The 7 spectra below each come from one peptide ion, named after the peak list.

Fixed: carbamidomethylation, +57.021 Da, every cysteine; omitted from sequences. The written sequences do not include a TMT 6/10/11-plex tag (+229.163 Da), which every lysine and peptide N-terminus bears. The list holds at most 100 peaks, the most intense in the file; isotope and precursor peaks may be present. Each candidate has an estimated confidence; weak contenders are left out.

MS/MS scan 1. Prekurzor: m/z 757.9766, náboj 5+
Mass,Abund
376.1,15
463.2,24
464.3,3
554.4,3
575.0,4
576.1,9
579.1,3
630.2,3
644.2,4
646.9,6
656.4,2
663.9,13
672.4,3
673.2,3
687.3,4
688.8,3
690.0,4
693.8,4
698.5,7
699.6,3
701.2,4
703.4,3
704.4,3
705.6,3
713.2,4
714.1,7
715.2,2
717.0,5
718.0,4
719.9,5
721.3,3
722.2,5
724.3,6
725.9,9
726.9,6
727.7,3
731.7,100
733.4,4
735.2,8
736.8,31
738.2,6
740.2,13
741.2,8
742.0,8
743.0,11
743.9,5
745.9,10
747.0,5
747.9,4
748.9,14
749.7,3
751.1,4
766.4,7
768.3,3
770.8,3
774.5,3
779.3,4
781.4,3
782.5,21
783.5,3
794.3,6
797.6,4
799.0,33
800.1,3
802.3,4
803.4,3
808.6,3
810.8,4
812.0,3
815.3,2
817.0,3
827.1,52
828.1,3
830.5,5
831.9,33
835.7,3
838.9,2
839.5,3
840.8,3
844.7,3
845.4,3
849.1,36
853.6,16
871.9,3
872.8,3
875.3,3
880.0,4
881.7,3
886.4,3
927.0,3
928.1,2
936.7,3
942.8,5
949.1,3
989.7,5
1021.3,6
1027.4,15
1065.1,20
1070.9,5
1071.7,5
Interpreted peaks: {"463.2": "y2", "376.1": "y1", "748.9": "y21³⁺", "743.0": "y21-H2O³⁺ or y21-NH3³⁺", "576.1": "y3", "725.9": "y13²⁺", "464.3": "y2+i"}
Best candidate: ESESCDCLQGFQLTHSLGGGTGSGMGTLLISK
Conf.: 0.90
Formula: C153[13C]8H263N41[15N]2O55S3; Theoretical neutral mass: 3784.8476 Da; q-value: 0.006

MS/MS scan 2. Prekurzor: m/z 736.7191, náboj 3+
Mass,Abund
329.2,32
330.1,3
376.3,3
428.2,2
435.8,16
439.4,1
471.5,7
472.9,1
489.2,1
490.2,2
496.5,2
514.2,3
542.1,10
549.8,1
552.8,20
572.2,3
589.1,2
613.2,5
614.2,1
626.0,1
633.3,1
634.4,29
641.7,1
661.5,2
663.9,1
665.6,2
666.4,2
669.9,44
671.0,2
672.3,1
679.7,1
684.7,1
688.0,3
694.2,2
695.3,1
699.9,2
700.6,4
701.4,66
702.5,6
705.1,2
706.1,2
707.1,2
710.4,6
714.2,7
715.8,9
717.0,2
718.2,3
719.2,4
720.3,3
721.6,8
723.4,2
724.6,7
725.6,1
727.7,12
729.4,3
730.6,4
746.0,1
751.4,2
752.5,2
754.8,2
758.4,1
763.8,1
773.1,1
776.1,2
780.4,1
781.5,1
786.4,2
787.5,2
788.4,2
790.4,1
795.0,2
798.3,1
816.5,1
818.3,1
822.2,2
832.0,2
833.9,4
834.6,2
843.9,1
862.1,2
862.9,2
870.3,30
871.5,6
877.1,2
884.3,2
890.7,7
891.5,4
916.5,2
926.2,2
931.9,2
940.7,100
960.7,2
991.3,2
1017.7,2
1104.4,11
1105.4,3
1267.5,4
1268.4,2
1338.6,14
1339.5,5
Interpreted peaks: {"940.7": "b16²⁺", "669.9": "b10²⁺", "329.2": "y3", "870.3": "y9", "634.4": "b9²⁺", "552.8": "y11²⁺ or b8²⁺", "435.8": "y9²⁺", "1338.6": "b10", "1104.4": "y11 or b8", "542.1": "y6", "714.2": "b5", "890.7": "b15²⁺", "1339.5": "b10+i", "613.2": "y7", "1267.5": "b9", "833.9": "b13²⁺", "718.2": "b11²⁺", "991.3": "b7", "1268.4": "b9+i", "614.2": "y7+i"}
Best candidate: SGLNIYNLYAPCAGGVPGR
Conf.: 0.99
Formula: C95[13C]4H155N26[15N]O28S; Theoretical neutral mass: 2207.1360 Da; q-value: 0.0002; Protein: Lysosomal protective protein (Ctsa, P16675)

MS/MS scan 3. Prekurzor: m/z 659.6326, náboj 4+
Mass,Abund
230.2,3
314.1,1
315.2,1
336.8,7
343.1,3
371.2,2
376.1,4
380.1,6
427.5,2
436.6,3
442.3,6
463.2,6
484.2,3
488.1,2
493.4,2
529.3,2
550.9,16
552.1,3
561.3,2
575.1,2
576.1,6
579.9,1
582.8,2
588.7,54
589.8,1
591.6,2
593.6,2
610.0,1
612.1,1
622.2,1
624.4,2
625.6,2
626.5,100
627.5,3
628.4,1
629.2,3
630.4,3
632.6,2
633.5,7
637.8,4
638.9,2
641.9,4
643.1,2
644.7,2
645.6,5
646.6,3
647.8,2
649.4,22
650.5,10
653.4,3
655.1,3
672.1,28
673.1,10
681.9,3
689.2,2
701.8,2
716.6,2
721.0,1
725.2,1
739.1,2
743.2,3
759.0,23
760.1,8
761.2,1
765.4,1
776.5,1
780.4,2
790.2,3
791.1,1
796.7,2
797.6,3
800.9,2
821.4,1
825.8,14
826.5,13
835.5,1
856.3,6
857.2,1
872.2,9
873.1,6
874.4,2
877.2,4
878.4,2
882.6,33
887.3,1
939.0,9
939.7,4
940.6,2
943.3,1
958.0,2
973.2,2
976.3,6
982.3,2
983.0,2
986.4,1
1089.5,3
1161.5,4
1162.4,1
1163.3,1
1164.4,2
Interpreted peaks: {"626.5": "b15³⁺ or b9²⁺", "588.7": "b14³⁺", "882.6": "b14²⁺", "672.1": "y6", "759.0": "y7", "649.4": "b16-H2O³⁺", "550.9": "b13³⁺", "825.8": "b13²⁺", "673.1": "y6+i", "872.2": "y8", "939.0": "b15²⁺", "760.1": "y7+i", "873.1": "y8+i", "1164.4": "b8-NH3"}
Best candidate: RLVSRPQDALEGVILSPSLEAR
Conf.: 0.99
Formula: C112[13C]4H200N33[15N]O35; Theoretical neutral mass: 2634.5020 Da; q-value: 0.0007; Protein: ATPase family AAA domain-containing protein 3A (Atad3a, Q925I1)

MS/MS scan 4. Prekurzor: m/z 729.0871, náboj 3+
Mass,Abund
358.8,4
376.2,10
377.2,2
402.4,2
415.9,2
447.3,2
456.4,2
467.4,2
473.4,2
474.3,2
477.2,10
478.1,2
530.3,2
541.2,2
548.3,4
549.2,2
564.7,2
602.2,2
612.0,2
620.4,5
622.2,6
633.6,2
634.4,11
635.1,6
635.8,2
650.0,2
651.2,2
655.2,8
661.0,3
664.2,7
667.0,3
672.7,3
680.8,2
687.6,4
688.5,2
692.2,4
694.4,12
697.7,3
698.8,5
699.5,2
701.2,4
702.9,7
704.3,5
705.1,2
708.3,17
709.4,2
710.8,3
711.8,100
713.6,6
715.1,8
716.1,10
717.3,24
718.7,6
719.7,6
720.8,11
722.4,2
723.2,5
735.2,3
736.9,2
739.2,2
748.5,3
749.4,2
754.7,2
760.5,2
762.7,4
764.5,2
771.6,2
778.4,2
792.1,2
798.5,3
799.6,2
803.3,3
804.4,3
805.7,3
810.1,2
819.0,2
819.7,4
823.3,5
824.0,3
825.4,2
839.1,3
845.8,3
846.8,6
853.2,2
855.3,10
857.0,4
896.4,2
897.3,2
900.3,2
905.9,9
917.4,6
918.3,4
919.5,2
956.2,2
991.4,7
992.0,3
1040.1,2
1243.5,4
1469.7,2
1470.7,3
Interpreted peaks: {"694.4": "y11²⁺", "634.4": "b10²⁺", "716.1": "y5", "855.3": "b15²⁺", "477.2": "y2", "376.2": "y1", "905.9": "b16²⁺", "548.3": "y3", "798.5": "b6", "803.3": "y6", "377.2": "y1+i", "530.3": "y3-H2O", "799.6": "b6+i", "549.2": "y3+i", "478.1": "y2+i"}
Best candidate: LLEGVGLENLDSPAATK
Conf.: 0.90
Formula: C91[13C]8H167N21[15N]2O31; Theoretical neutral mass: 2184.2407 Da; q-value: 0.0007; Protein: DnaJ heat shock protein family (Hsp40) member C13 (Dnajc13, D4AFX7)

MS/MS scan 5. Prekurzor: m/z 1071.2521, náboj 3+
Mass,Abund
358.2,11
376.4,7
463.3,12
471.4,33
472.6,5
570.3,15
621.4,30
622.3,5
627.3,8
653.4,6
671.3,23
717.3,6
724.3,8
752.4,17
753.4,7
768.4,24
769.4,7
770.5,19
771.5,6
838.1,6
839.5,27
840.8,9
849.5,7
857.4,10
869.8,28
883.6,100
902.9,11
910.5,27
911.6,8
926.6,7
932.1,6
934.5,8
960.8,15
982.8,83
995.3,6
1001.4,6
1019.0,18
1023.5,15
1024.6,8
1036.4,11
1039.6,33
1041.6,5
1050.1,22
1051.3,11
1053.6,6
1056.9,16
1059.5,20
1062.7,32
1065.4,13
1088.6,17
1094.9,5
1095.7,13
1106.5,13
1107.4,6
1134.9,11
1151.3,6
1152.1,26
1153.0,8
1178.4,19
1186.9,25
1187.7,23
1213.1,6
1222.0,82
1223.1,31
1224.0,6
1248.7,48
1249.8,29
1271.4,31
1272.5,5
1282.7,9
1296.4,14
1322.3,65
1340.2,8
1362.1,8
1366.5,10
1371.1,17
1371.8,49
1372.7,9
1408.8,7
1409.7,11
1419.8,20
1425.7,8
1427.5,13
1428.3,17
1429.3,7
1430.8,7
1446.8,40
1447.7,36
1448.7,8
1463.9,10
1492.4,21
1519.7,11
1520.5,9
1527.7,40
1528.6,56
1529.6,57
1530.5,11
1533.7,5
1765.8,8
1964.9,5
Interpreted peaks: {"883.6": "b13²⁺", "982.8": "y14²⁺ or b15²⁺", "1222.0": "y19²⁺", "1248.7": "y10 or b11", "1446.8": "y12", "1447.7": "y12+i", "471.4": "b3", "1062.7": "y15²⁺", "1271.4": "y20²⁺", "621.4": "y4", "839.5": "y6", "910.5": "y7", "1152.1": "b18²⁺", "768.4": "y5", "1178.4": "y18²⁺ or b19-H2O²⁺", "770.5": "b6", "1088.6": "b10", "1371.1": "y22²⁺", "1023.5": "y8", "570.3": "b4", "1296.4": "b21²⁺", "1065.4": "p-H2O³⁺", "1106.5": "y16²⁺", "463.3": "y2", "358.2": "b2", "902.9": "y13²⁺", "1134.9": "y17²⁺", "1024.6": "y8+i", "911.6": "y7+i", "769.4": "y5+i", "376.4": "y1", "926.6": "b8-H2O", "1408.8": "b12", "932.1": "b14²⁺", "1053.6": "y15-H2O²⁺", "771.5": "b6+i", "653.4": "b5-H2O", "622.3": "y4+i"}
Best candidate: GAIVTVSSGSCCKPTPQLAAFSASK
Conf.: 0.99
Formula: C131[13C]12H238N33[15N]3O42S2; Theoretical neutral mass: 3210.7349 Da; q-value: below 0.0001; Protein: Inactive hydroxysteroid dehydrogenase-like protein 1 (Hsdl1, Q8BTX9)

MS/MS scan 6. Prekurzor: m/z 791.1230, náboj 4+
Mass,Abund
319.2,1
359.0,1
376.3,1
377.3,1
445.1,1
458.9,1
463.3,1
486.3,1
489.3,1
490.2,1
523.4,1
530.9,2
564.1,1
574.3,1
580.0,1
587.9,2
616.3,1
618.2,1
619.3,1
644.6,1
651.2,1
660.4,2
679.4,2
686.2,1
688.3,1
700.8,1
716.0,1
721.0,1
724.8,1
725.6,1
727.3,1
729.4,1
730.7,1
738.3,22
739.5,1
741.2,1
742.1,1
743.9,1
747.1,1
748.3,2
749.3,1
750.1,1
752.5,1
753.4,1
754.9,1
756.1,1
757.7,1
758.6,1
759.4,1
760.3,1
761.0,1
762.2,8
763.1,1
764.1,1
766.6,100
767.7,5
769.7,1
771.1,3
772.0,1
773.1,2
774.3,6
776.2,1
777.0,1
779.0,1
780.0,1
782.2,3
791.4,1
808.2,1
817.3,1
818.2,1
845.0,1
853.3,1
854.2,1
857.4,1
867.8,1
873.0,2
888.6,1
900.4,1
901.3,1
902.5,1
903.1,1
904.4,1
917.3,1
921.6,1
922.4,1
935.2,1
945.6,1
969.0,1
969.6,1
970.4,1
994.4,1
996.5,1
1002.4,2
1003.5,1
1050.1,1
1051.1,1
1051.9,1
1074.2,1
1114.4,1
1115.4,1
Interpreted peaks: {"766.6": "p-H3PO4⁴⁺", "782.2": "b18-H3PO4³⁺", "530.9": "y7²⁺", "660.4": "y10²⁺", "1002.4": "b15-H3PO4²⁺", "679.4": "b9-H3PO4²⁺"}
Best candidate: EKAEEEGGS[Phospho]EEEGSDRSPQESK
Conf.: 0.90
Formula: C117[13C]12H209N31[15N]3O55P; Theoretical neutral mass: 3160.4654 Da; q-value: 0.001; Protein: Neurofilament medium polypeptide (Nefm, P08553)

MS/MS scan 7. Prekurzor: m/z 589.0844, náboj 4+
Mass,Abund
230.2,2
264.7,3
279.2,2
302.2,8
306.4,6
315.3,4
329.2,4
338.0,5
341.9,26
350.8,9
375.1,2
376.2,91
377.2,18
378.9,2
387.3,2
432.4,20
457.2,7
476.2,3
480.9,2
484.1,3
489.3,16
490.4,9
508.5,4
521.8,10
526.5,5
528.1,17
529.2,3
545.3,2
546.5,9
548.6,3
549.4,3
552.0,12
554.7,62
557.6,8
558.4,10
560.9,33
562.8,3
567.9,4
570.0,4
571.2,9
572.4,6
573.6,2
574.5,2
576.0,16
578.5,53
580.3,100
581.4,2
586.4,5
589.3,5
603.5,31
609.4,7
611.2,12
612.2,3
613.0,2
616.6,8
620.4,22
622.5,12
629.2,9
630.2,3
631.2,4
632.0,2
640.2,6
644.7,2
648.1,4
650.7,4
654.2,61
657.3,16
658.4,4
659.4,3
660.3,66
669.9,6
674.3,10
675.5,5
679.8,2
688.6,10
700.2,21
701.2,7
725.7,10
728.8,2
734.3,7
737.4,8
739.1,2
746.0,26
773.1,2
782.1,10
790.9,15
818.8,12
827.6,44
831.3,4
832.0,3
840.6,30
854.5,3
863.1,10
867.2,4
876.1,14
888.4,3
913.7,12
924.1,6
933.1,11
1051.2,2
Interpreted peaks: {"376.2": "y1", "827.6": "y12²⁺", "603.5": "y3", "840.6": "b13²⁺", "746.0": "y11²⁺", "620.4": "b9²⁺", "700.2": "b5", "377.2": "y1+i", "528.1": "b3", "489.3": "y2", "657.3": "y4-NH3", "790.9": "b12²⁺", "876.1": "b14²⁺", "611.2": "b4-H2O or b9-H2O²⁺", "913.7": "y14²⁺", "933.1": "b15²⁺", "863.1": "y13²⁺", "674.3": "y4", "782.1": "b12-H2O²⁺", "688.6": "y10²⁺", "629.2": "b4", "302.2": "y3²⁺", "457.2": "b2", "701.2": "b5+i", "658.4": "y4-NH3+i", "529.2": "b3+i", "630.2": "b4+i"}
Best candidate: NLATAYDNFVELVANLK
Conf.: 0.99
Formula: C102[13C]8H175N23[15N]2O31; Theoretical neutral mass: 2352.3095 Da; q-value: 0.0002; Protein: Programmed cell death 6-interacting protein (Pdcd6ip, Q9WU78)

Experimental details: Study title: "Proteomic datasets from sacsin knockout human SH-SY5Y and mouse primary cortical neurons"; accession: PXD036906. Source organism: Mus musculus. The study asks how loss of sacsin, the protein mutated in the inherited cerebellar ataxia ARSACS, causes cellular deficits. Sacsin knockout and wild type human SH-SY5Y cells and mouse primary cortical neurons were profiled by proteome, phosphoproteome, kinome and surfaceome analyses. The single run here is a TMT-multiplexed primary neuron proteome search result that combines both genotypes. The peptides come from proteins digested with trypsin. Precursors were fragmented using CID. The fragment scans are low resolution (about ±0.5 m/z).